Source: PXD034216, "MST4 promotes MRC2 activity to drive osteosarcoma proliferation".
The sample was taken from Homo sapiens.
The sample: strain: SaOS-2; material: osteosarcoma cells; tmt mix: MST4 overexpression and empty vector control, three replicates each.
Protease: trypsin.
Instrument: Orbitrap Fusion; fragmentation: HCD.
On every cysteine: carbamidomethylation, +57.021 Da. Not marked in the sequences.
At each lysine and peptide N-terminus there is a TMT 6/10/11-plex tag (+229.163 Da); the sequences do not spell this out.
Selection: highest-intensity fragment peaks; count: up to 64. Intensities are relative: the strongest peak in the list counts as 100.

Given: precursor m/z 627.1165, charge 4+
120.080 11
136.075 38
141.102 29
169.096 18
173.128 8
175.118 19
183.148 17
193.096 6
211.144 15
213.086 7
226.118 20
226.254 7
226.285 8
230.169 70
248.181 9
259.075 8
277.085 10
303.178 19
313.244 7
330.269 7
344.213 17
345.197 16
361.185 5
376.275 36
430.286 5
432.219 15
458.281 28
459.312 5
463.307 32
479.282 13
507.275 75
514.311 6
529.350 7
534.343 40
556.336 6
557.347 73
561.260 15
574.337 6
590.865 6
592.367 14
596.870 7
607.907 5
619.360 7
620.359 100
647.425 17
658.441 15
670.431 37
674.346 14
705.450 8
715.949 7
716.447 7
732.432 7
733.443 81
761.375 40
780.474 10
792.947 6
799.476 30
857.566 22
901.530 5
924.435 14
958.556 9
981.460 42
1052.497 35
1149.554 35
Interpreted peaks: 376.275 -> y1, 463.307 -> y2, 534.343 -> y3, 647.425 -> y4, 857.566 -> y6, 607.907 -> y7++, 658.441 -> y8++, 715.949 -> y9++, 780.474 -> y10++, 345.197 -> b1, 458.281 -> b2, 557.347 -> b3, 670.431 -> b4, 799.476 -> b5, 430.286 -> a2, 529.350 -> a3, 574.337 -> int DTK, 230.169 -> intact tag, 716.447 -> y9++ isotope
Ranked matches:
1. DIVIEM(ox)EDTKPLLASK: 99%
Formula: C103[13C]12H196N21[15N]3O34S; Monoisotopic mass: 2504.4380 Da; Mass error: -0.4 ppm; Intensity explained: 35%; Bonds covered: 14 of 15; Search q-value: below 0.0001; Protein match: Myoferlin (MYOF, Q9NZM1); Organism: Homo sapiens; Order not fixed by the main ion series: P11-L12